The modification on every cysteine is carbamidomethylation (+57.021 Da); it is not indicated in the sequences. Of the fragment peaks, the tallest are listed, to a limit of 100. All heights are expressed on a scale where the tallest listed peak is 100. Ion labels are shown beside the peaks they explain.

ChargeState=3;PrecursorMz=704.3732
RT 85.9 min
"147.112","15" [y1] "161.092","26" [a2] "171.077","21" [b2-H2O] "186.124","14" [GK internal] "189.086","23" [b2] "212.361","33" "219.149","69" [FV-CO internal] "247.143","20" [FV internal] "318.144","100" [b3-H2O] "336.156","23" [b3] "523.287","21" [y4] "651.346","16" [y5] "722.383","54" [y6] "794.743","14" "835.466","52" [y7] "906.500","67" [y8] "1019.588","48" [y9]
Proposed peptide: STFVLDEDGKIALAQYNVK
Match probability: 0.99
Modifications: none | Formula: C95H151N23O31 | Calculated monoisotopic mass: 2110.0946 Da | Precursor error: +1.5 ppm | Bonds covered: 9 of 18 | Neutral mass: 2110.098 Da | Stretches of unproven order: S1-T2, V4-K10, Y16-V18

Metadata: The specimen is from Microbacterium sp. The sample: strain: Viu2A. The protein sample was treated with trypsin for digestion. Note that the instrument was Q Exactive HF.